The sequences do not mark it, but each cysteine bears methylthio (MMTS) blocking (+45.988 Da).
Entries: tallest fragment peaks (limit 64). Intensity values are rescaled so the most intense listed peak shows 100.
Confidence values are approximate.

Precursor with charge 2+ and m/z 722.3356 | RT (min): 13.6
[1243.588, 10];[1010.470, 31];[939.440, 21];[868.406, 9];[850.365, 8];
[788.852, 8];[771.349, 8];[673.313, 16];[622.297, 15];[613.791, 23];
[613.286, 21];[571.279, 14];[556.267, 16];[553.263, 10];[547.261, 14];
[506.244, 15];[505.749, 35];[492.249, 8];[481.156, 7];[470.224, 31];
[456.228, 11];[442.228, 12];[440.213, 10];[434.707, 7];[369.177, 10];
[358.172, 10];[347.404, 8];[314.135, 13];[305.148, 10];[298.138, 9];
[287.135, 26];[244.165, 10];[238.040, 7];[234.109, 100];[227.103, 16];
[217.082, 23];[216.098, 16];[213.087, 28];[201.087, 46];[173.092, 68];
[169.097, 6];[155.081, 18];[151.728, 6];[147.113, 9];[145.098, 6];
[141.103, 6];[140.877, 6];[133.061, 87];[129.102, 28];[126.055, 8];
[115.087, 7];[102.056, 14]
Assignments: y2 (234.109), y1 (133.061), a2 (173.092), b2 (201.087), int. PD (213.087), y3-18 (287.135), y12-17(2+) (613.791), y2-17 (217.082), y12-18(2+) (613.286), y2-18 (216.098), y7 (673.313), int. EP (227.103), y12(2+) (622.297), imm. E (102.056), int. PDT (314.135), int. PDTK (442.228), int. PEAA (369.177), int. PEAAA (440.213), y3 (305.148), y12 (1243.588), y4-18 (358.172), b8 (868.406), b3 (298.138), b7 (771.349), b8(2+) (434.707)
Match: AEPDTKEPEAAATN
Estimated confidence: 95%
Modified residues: none
Elemental formula: C59H94N16O26
Theoretical neutral mass: 1442.6525 Da
Matched intensity: 63%
Cleavages seen: 7 of 13
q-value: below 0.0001
Source protein: Heat shock 70 kDa protein 4 (LOC103510885, A0A3Q0IWK1)
Precursor neutral mass: 1442.657 Da
Residues whose order the peaks leave open: A1-E2, D4-E7, E9-A11

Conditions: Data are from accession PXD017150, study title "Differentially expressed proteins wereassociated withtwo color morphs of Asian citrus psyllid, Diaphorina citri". Species sampled: Diaphorina citri. The digestion used trypsin. Mass spectrometer: Q Exactive.